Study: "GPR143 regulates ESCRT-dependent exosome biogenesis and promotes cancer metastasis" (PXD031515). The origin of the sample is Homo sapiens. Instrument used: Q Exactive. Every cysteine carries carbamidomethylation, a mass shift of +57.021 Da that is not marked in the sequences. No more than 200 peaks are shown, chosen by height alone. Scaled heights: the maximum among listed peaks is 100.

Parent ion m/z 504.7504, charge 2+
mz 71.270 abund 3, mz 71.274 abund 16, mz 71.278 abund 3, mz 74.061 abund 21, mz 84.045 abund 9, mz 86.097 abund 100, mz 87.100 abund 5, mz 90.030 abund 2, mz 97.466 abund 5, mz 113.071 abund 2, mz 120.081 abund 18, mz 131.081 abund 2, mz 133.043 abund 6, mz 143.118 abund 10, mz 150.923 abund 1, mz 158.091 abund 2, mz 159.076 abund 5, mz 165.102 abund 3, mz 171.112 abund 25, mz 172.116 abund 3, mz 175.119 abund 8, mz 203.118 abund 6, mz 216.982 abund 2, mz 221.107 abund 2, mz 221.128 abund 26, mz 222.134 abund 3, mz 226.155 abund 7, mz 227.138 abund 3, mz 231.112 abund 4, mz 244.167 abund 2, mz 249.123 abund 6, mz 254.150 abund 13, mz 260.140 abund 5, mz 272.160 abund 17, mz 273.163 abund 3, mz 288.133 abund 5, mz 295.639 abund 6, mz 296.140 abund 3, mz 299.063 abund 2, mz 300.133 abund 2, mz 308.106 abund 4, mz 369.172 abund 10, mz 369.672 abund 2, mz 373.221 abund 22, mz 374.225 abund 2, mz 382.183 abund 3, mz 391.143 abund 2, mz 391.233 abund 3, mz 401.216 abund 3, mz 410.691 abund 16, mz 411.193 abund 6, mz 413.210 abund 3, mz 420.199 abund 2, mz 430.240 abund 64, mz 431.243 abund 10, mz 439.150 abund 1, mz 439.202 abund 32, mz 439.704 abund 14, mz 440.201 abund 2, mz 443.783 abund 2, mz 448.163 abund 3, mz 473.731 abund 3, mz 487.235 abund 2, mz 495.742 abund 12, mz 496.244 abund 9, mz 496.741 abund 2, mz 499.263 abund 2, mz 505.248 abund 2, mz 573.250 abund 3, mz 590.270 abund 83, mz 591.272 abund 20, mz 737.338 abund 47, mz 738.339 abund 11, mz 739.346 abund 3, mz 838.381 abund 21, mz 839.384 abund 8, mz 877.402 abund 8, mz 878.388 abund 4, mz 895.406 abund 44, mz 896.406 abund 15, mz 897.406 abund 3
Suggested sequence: (+42.01)-KATSCFPR, 70%; or (+42.01)-KTASCFPR, 15%
What each peak is (top candidate): 74.061 -> immonium T; 120.081 -> immonium F; 133.043 -> immonium C(cam); 143.118 -> a1+; 158.091 -> y1-NH3+; 171.112 -> b1+; 172.116 -> b1+ iso1; 175.119 -> y1+; 295.639 -> b5++; 296.140 -> b5++ iso1; 308.106 -> internal-CF; 369.172 -> b6++; 369.672 -> b6++ iso1; 410.691 -> y7-H2O++; 411.193 -> y7-H2O++ iso1; 413.210 -> b4-NH3+; 430.240 -> b4+; 431.243 -> b4+ iso1; 495.742 -> precursor-H2O++; 496.244 -> precursor-H2O++ iso1; 496.741 -> precursor-H2O++ iso2; 573.250 -> b5-NH3+; 590.270 -> b5+; 591.272 -> b5+ iso1; 737.338 -> b6+; 738.339 -> b6+ iso1; 739.346 -> b6+ iso2; 838.381 -> y7+; 839.384 -> y7+ iso1